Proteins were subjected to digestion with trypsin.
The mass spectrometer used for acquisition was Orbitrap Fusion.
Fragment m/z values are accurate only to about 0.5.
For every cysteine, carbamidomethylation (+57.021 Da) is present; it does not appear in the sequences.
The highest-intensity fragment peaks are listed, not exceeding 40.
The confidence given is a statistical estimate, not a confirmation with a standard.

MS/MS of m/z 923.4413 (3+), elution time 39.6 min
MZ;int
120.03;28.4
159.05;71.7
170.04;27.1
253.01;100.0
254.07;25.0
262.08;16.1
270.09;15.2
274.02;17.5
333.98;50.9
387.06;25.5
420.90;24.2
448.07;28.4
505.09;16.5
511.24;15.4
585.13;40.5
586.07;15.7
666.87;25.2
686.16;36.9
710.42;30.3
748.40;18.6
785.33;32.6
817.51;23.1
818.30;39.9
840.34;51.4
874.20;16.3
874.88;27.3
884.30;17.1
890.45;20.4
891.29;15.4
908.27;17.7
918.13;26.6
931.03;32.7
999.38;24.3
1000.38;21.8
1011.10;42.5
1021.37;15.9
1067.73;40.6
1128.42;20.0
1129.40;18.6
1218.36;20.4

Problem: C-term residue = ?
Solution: Lysine, symbol K.

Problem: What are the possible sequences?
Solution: WM(+15.99)STLLCLLGSASGFEDVVTHWDK (99%)

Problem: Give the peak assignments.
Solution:
262.08: y2
448.07: y3
585.13: y4
686.16: y5
785.33: y6
884.30: y7
999.38: y8
1128.42: y9
710.42: y12²⁺
818.30: y15²⁺
874.88: y16²⁺
931.03: y17²⁺
1011.10: y18²⁺
1067.73: y19²⁺
1218.36: y22²⁺
333.98: b2
420.90: b3
908.27: b7
1021.37: b8
511.24: b8²⁺
505.09: b4-NH3
120.03: immonium F
159.05: immonium W
586.07: y4 M+1

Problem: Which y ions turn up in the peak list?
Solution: y2, y3, y4, y5, y6, y7, y8, y9, y12, y15, y16, y17, y18, y19 and y22.

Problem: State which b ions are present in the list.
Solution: b2, b3, b7 and b8.

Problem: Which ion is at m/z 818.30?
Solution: m/z 818.30 is labelled y15²⁺, which refers to the last 15 residues (GSASGFEDVVTHWDK), charge 2+.

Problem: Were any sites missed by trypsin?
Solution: The peptide contains none.